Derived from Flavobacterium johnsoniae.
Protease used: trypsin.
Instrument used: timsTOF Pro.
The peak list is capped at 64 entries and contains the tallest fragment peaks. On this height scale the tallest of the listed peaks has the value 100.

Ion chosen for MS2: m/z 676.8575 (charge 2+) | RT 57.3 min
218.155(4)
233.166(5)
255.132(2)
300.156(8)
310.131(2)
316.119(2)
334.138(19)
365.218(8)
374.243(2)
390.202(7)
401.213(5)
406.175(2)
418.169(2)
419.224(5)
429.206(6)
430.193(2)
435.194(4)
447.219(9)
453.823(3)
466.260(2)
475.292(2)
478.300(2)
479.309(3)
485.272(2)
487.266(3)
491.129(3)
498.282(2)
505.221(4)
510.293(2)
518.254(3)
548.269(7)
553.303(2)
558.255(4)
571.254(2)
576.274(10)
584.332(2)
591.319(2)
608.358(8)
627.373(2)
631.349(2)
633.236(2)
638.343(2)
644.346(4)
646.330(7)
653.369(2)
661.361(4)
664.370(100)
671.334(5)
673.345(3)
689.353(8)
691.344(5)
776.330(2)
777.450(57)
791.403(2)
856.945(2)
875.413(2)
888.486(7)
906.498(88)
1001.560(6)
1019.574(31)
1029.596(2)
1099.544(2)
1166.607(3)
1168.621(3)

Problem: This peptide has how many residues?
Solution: A total of 12 residues.

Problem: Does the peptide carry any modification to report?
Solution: No, none to report.

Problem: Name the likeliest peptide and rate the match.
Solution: ADFLELGELFAK
Conf.: firm, 99%

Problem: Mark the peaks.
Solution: 365.218: y3, 478.300: y4, 664.370: y6, 777.450: y7, 906.498: y8, 1019.574: y9, 510.293: y9^2+, 334.138: b3, 447.219: b4, 576.274: b5, 689.353: b6, 875.413: b8, 888.486: y8-H2O, 1001.560: y9-H2O, 429.206: b4-H2O, 558.255: b5-H2O, 671.334: b6-H2O, 548.269: a5, 300.156: internal ELG, 390.202: internal FLE

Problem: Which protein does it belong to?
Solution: succinate dehydrogenase (sdhA, A0A1J7BXZ7), residues 589 to 600 (other genes whose proteins hold it: 1).